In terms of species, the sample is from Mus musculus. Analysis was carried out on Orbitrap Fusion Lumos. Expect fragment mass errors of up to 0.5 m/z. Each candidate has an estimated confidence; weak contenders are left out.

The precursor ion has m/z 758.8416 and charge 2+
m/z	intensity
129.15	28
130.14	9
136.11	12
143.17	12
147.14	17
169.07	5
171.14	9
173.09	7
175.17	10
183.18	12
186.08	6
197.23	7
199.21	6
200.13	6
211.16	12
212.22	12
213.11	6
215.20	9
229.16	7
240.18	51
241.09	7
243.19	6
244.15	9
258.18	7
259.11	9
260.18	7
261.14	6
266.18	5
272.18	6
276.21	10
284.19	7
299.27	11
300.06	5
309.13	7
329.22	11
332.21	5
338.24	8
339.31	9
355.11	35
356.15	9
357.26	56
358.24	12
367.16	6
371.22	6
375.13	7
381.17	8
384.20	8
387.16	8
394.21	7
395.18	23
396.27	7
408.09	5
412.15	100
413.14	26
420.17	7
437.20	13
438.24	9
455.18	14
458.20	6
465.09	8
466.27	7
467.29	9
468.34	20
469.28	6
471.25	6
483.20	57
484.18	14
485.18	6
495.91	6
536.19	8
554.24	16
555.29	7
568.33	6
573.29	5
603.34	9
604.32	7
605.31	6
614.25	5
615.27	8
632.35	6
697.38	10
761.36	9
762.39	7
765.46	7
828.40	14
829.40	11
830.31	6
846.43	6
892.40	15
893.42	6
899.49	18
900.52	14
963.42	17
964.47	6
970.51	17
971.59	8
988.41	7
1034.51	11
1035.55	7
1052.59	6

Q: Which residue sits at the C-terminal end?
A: Lysine (K).

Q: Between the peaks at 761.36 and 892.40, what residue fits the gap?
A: Taking the difference yields 131.04, in agreement with methionine (M), residue mass 131.04.

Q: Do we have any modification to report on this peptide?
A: Yes, it has ammonia loss on the N-terminus and oxidation on M10.

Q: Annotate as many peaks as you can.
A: 147.14 y(1), 260.18 y(2), 357.26 y(3), 632.35 y(5), 761.36 y(6), 892.40 y(7), 963.42 y(8), 1034.51 y(9), 240.18 b(2), 355.11 b(3), 412.15 b(4), 483.20 b(5), 554.24 b(6), 129.15 y(1)-H2O, 243.19 y(2)-NH3, 339.31 y(3)-H2O, 467.29 y(4)-H2O, 394.21 b(4)-H2O, 395.18 b(4)-NH3, 465.09 b(5)-H2O, 536.19 b(6)-H2O, 384.20 a(4), 455.18 a(5), 356.15 b(3) M+1, 358.24 y(3) M+1, 396.27 b(4)-NH3 M+1, 413.14 b(4) M+1, 484.18 b(5) M+1, 555.29 b(6) M+1, 893.42 y(7) M+1, 964.47 y(8) M+1, 1035.55 y(9) M+1

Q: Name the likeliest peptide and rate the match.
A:
1) (-17.03)-QQDGAAAMEM(+15.99)QPLK - almost certain, 99%

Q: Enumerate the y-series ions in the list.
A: y1, y2, y3, y5, y6, y7, y8 and y9.